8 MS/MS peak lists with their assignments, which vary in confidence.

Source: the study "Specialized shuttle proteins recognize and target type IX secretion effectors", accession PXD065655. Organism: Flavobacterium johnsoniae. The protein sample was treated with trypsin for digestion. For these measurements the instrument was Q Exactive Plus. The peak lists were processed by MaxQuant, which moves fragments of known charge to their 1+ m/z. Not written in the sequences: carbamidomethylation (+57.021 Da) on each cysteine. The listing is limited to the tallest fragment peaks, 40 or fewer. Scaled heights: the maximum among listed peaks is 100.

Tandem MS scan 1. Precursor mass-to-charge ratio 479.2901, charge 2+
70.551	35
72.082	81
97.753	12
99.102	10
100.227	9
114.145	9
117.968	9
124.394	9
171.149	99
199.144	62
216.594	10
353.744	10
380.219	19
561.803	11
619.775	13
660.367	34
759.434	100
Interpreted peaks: {"y6": 660.37, "y7 +V": 759.43, "y7^2": 380.22, "b2 +VV": 199.14, "a2": 171.15, "immonium V": 72.08}
Top candidate: VVVAQKGEK (prob. 0.90)

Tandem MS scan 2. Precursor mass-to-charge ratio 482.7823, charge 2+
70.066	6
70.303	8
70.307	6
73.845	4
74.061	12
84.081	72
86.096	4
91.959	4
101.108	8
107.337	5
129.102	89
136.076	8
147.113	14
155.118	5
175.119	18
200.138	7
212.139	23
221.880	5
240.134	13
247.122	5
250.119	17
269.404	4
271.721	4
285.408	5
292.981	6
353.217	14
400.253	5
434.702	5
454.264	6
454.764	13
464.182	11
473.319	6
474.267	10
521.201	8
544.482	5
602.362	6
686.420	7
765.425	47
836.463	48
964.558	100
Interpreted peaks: {"y1 +R": 175.12, "y4 +LGK": 473.32, "y5 +E": 602.36, "y6 +Y": 765.43, "y7 +A": 836.46, "b2 +KA": 200.14, "a1": 101.11, "parent-NH3^2": 474.27, "parent": 964.56, "immonium K-NH3": 84.08, "immonium L/I": 86.10, "immonium Y": 136.08}
Top candidate: KAYELGKR (prob. 0.99)

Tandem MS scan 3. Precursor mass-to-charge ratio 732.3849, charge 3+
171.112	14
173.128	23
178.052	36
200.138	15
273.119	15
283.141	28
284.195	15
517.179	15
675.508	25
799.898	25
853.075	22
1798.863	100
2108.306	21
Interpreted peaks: {"y18": 1798.86, "b3 +IAV": 284.20}
Top candidate: IAVIGENAIKM[+15.9949]M[+15.9949]TVGGGSSSLK (prob. 0.60)

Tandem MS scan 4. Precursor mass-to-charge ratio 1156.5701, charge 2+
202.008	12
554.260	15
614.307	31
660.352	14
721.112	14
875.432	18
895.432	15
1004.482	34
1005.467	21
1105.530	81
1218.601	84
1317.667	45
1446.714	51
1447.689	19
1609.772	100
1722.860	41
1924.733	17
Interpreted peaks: {"y7": 660.35, "y9 +QS": 875.43, "y10 +E": 1004.48, "y11 +T": 1105.53, "y12 +L": 1218.60, "y13 +V": 1317.67, "y14 +E": 1446.71, "y15 +Y": 1609.77, "y16 +L": 1722.86}
Top candidate: TAASSTALYEVLTEQSSGGGNIR (prob. 0.90)

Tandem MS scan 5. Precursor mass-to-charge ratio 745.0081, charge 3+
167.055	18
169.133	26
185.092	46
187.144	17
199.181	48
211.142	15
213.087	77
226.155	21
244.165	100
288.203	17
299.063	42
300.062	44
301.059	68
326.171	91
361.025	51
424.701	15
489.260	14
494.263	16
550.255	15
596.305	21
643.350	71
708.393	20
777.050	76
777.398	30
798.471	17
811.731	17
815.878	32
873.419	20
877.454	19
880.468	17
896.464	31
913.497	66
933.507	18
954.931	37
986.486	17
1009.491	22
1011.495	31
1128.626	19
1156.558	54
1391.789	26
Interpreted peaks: {"y2 +PK": 244.17, "y4 +SY": 494.26, "y6 +LT": 708.39, "y9 +GED": 1009.49, "y10 +F": 1156.56, "y14^2": 815.88, "b2 +DP": 213.09, "b3 +L": 326.17, "y2-H2O": 226.16, "a2": 185.09}
Top candidate: DPLYNGKECFGEDLTSYPK (prob. 0.90)

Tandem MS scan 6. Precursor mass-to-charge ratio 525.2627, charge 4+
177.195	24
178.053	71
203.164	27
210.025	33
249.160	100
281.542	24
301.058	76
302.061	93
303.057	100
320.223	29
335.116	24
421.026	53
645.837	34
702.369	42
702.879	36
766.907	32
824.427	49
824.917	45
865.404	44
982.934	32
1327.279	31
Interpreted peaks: {"y12^2": 645.84, "y13^2 +L": 702.37, "y14^2 +E": 766.91, "y15^2 +D": 824.43, "a2": 249.16}
Top candidate: YLSSDELEGRDTGTKGIEK (prob. 0.60)

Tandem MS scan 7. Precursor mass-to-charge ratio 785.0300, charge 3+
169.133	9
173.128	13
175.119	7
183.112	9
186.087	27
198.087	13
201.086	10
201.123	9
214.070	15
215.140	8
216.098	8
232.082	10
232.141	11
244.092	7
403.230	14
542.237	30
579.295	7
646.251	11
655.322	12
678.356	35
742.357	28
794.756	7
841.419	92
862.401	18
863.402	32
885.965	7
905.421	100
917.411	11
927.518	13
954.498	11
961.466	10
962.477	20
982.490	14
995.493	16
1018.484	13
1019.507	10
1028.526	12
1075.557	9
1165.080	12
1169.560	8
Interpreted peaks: {"y1 +R": 175.12, "y2 +G": 232.14, "y4 +YM[+15.9949]": 542.24, "y5 +L": 655.32, "y6 +S": 742.36, "y7 +Y": 905.42, "b2 +AN": 186.09, "y6-CH4SO": 678.36, "y7-CH4SO": 841.42, "y8-CH4SO": 954.50, "b6-NH3": 646.25}
Top candidate: ANFSNEAEVSANTIYSLYM[+15.9949]GR (prob. 0.90)

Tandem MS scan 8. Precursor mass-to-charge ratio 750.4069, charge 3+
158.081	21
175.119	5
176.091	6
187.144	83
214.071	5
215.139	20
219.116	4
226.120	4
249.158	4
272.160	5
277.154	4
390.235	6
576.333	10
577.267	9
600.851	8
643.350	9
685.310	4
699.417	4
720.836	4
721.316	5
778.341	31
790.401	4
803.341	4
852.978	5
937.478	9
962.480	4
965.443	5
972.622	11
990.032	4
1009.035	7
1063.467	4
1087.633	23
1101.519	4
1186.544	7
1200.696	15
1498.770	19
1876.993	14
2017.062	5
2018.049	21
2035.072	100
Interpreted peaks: {"y3 +KDK": 390.24, "y5 +SV": 576.33, "y10": 1087.63, "y15^2": 852.98, "y17 +GD": 1876.99, "y19 +GT": 2035.07, "b2 +TL": 215.14, "b3 +G": 272.16, "y19-H2O": 2017.06, "y19-NH3": 2018.05, "y19-H2O^2": 1009.04, "a2": 187.14}
Top candidate: TLGTGDFENVKDGLLISVKDK (prob. 0.90)